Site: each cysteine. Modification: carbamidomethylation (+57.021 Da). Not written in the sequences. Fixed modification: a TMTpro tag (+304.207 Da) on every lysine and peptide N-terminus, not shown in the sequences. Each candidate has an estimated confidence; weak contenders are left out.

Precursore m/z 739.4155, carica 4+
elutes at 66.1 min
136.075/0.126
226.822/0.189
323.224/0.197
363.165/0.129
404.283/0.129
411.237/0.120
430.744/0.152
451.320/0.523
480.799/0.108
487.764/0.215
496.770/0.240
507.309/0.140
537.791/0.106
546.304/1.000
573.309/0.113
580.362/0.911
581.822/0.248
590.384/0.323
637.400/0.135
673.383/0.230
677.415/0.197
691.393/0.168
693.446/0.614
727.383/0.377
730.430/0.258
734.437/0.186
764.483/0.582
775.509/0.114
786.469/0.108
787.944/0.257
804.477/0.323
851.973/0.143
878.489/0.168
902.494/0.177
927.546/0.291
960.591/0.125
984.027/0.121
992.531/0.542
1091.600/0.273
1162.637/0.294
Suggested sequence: TTPSIIAYTQDGETLVGQPAKR [0.99]
Formula: C118[13C]14H218N30[15N]4O41
Monoisotopic mass: 2953.6370 Da
Error: -1.4 ppm
Intensity explained: 26%
Interpreted peaks:
226.822 y3(3+)
775.509 y4
960.591 y6
480.799 y6(2+)
637.400 y9(2+)
730.430 y11(2+)
787.944 y12(2+)
851.973 y13(2+)
902.494 y14(2+)
984.027 y15(2+)
507.309 b2
691.393 b4
804.477 b5
673.383 b4-18
786.469 b5-18
136.075 imm(Y)
Further peaks fit a co-eluting peptide: VSVSGSGNVAQYAIEK (3+), giving y1 451.320, y2 580.362, b3 590.384, b4 677.415, y3 693.446, b5 734.437, y4 764.483, b7 878.489, y5 927.546, b8 992.531, b9 1091.600, b10 1162.637

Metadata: enzyme=trypsin. Mass spectrometer: Orbitrap Fusion Lumos.